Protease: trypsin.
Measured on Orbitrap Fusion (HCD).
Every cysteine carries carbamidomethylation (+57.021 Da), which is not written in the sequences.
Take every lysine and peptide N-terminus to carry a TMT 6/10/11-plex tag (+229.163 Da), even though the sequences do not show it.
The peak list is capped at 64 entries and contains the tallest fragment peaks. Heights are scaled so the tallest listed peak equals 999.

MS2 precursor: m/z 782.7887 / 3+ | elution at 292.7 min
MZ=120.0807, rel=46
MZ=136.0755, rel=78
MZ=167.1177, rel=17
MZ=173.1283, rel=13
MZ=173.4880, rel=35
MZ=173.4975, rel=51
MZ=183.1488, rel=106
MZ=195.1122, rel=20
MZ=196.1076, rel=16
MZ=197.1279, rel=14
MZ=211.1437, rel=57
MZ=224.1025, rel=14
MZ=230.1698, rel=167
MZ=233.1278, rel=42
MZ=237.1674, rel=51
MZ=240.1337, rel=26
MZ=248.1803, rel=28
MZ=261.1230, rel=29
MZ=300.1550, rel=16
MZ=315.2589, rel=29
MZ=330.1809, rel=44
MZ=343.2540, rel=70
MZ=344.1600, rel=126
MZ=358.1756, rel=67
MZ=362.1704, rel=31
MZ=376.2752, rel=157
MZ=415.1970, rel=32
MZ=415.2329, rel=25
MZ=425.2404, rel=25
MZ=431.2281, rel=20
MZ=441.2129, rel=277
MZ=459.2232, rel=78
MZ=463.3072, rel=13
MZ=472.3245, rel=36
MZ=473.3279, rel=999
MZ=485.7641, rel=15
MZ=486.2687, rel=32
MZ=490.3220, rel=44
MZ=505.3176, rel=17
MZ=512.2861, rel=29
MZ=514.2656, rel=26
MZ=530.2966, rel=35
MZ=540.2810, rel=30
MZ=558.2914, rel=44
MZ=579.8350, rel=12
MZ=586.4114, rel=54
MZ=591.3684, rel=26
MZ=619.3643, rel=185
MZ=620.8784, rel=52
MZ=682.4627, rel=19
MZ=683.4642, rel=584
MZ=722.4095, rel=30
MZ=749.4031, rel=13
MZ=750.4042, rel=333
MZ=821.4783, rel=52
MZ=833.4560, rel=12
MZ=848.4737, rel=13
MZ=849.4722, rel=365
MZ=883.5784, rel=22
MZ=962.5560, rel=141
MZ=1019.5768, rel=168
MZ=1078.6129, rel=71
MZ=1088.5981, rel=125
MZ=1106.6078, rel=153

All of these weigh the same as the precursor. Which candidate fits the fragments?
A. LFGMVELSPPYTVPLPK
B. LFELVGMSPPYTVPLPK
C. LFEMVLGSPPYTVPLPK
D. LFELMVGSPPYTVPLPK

C, which is LFEMVLGSPPYTVPLPK. Matched b and y fragment ions: 11 for A, 12 for B, 15 for C and 13 for D.

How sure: 99%
Peaks accounted for: y1 = 376.2752; y2 = 473.3279; y2 2+ = 237.1674; y3 = 586.4114; y4 = 683.4642; y6 = 883.5784; y9 2+ = 620.8784; b1 = 343.2540; b2 = 490.3220; b3 = 619.3643; b4 = 750.4042; b5 = 849.4722; b6 = 962.5560; b7 = 1019.5768; b8 = 1106.6078; b8-H2O = 1088.5981; a1 = 315.2589; a3 = 591.3684; a4 = 722.4095; a5 = 821.4783; a8 = 1078.6129; internal PP-CO = 167.1177; internal PL-CO = 183.1488; internal PP = 195.1122; internal VP = 197.1279; internal PL = 211.1437; internal PY-CO = 233.1278; internal PY = 261.1230; internal PYT-H2O = 344.1600; internal PPY = 358.1756; internal PYT = 362.1704; internal PPYT = 459.2232; internal PPYTV = 558.2914; imm F = 120.0807; imm Y = 136.0755; whole tag = 230.1698